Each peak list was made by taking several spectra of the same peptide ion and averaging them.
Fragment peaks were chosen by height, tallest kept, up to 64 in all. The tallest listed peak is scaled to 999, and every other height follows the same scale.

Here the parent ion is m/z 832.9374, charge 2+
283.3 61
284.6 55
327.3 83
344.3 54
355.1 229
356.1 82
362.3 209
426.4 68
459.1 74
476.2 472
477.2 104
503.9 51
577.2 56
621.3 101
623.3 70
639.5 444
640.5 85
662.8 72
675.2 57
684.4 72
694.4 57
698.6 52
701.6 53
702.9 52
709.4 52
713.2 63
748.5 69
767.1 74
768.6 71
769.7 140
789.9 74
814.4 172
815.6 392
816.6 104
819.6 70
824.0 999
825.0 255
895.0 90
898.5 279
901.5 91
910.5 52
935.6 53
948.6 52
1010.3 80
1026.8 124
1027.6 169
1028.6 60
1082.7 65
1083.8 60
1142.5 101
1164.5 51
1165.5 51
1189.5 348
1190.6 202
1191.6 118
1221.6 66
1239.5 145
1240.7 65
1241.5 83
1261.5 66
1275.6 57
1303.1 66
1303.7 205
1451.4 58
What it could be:
1) NVLVVIEC[Carbamidomethyl]VYNNTK [99%]
Mods: carbamidomethylation on C8 | Calculated mass: 1663.8603 Da | Share of listed intensity explained: 53% | Residues the ladder does not order: N1-L3, V5-I6, C8-V9, N12-K14
Fragment matches: {"327.3": "b3", "344.3": "y3-H2O", "362.3": "y3", "426.4": "b4", "476.2": "y4", "477.2": "y4 isotope", "621.3": "y5-H2O or b6-NH3", "639.5": "y5", "640.5": "y5 isotope", "824.0": "precursor-H2O 2+", "898.5": "y7", "910.5": "b8-NH3", "1026.8": "b9", "1027.6": "y8", "1028.6": "y8 isotope", "1189.5": "b10", "1190.6": "b10 isotope", "1221.6": "y10-H2O", "1239.5": "y10", "1240.7": "y10 isotope", "1303.7": "b11"}

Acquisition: In terms of species, the sample is from Plasmodium falciparum. Precursors were fragmented using CID. Low-resolution MS/MS; allow 0.5 m/z on fragment masses.